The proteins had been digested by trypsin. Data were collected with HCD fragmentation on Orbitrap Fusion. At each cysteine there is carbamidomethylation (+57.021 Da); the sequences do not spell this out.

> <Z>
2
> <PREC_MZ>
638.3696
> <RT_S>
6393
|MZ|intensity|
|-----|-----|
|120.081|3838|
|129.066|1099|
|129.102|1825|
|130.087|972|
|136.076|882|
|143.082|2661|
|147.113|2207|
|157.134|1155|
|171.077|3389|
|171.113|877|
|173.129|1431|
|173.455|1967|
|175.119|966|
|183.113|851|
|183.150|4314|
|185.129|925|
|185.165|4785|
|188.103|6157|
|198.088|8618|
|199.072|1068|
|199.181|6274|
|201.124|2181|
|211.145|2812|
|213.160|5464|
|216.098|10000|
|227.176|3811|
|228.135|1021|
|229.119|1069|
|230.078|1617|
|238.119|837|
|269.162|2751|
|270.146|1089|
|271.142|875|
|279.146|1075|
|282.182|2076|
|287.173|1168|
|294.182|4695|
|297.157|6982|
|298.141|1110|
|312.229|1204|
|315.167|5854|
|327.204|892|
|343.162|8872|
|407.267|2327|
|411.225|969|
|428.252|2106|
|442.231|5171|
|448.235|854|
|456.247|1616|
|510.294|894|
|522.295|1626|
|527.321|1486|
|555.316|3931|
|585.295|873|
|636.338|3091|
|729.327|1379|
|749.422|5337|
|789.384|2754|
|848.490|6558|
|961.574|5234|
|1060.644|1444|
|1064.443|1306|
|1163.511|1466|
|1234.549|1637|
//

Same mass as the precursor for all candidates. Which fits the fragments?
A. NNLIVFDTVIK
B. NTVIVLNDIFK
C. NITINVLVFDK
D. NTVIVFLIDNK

B, sequence NTVIVLNDIFK. The number of matched b and y ions is 1 for A, 13 for B, 2 for C and 9 for D.

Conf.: secure
Ions assigned:
mz,ion
147.11,y1
294.18,y2
407.27,y3
522.30,y4
636.34,y5
749.42,y6
848.49,y7
961.57,y8
1060.64,y9
216.10,b2
315.17,b3
428.25,b4
527.32,b5
129.10,y1-H2O
130.09,y1-NH3
198.09,b2-H2O
199.07,b2-NH3
297.16,b3-H2O
298.14,b3-NH3
411.23,b4-NH3
510.29,b5-NH3
188.10,a2
287.17,a3
173.13,int. TV-CO
183.11,int. TV-H2O
185.17,int. VI-CO
201.12,int. TV
213.16,int. VI
228.14,int. LN
229.12,int. DI
230.08,int. ND
312.23,int. VIV
327.20,int. VLN
343.16,int. LND
442.23,int. VLND
456.25,int. LNDI
120.08,imm. F